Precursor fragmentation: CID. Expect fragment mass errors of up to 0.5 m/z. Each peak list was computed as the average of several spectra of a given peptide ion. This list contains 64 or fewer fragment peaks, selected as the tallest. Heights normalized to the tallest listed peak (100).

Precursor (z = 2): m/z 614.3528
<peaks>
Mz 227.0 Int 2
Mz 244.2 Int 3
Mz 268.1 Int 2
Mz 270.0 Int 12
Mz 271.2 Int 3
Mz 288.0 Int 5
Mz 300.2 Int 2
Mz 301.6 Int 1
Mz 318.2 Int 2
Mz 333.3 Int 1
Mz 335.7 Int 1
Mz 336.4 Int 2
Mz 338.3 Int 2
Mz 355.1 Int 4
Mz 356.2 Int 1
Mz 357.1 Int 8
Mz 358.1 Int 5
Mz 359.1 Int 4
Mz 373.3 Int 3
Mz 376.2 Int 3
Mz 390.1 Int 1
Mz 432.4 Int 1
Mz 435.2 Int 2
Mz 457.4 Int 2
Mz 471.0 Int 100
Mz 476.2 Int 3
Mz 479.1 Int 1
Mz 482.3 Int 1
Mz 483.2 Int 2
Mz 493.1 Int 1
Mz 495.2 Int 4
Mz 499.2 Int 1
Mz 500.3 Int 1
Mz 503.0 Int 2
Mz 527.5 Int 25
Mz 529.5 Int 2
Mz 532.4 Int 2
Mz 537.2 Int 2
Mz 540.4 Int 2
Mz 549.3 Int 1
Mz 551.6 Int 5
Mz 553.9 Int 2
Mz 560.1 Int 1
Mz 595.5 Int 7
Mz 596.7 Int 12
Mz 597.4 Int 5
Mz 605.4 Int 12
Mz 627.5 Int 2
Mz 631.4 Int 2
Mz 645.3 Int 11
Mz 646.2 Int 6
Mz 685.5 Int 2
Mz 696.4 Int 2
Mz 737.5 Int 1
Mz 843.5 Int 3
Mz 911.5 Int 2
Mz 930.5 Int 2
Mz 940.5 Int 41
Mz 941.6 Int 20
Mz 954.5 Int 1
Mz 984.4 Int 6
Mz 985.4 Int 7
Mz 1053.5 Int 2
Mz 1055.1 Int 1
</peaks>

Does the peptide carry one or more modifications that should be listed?
No, none to report.

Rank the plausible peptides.
1. SSLPFLPIEPK - 0.99

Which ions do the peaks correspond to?
244.2 [y2] | 270.0 [b3-18] | 288.0 [b3] | 355.1 [y3-18] | 357.1 [a4] | 373.3 [y3] | 471.0 [y8^2] | 527.5 [y9^2] | 605.4 [precursor-18^2] | 645.3 [b6] | 646.2 [b6 M+1] | 696.4 [y6] | 843.5 [y7] | 940.5 [y8] | 941.6 [y8 M+1] | 984.4 [b9]

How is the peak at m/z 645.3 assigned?
The m/z 645.3 peak is b6, meaning the first 6 residues (SSLPFL), charge 1+.

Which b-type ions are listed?
b3, b6 and b9.